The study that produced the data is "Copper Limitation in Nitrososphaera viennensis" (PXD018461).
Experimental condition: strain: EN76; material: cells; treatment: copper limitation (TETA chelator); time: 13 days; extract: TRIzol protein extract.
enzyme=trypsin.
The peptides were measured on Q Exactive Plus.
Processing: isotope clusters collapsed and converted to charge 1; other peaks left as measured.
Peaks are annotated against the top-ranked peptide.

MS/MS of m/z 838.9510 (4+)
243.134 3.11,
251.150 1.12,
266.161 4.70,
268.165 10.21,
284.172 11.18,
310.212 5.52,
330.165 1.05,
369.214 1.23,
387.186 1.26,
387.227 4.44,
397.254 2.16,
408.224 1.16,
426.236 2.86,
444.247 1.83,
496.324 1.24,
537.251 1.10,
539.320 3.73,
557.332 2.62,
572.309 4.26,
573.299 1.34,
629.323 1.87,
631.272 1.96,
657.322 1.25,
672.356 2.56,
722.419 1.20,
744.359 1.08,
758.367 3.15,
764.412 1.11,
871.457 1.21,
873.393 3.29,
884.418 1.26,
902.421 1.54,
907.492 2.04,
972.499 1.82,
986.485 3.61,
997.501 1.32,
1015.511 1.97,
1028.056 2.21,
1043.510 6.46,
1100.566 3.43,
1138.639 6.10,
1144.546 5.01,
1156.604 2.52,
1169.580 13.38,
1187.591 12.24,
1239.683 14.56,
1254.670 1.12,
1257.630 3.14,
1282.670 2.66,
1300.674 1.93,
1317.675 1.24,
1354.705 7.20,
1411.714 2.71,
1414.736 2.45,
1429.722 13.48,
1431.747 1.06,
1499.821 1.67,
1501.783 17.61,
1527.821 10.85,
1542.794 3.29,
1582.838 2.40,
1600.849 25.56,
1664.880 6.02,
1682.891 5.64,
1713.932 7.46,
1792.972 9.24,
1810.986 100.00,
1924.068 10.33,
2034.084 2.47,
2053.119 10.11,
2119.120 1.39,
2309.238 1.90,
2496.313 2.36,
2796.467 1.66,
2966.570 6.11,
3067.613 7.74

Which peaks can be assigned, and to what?
284.172	y2
397.254	y3
496.324	y4
722.419	y6
1138.639	y9
1239.683	y10
1354.705	y11
1501.783	y12
1600.849	y13
1713.932	y14
1810.986	y15
1924.068	y16
2053.119	y17
2496.313	y22
2796.467	y25
2966.570	y27
3067.613	y28
387.227	b4
444.247	b5
557.332	b6
672.356	b7
972.499	b10
1100.566	b12
1187.591	b13
1300.674	b14
1429.722	b15
1542.794	b16
1156.604	b23++
266.161	y2-H2O
1582.838	y13-H2O
1792.972	y15-H2O
268.165	b3-H2O
369.214	b4-H2O
426.236	b5-H2O
539.320	b6-H2O
1169.580	b13-H2O
1282.670	b14-H2O
1411.714	b15-H2O
243.134	int. IE
251.150	int. IH
310.212	int. PIV
330.165	int. SIE
387.186	int. TGID
572.309	int. PIVFD

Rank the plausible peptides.
- ATITGIDGKDAGSIELPIVFDTPYRPEVIHK | high, 99%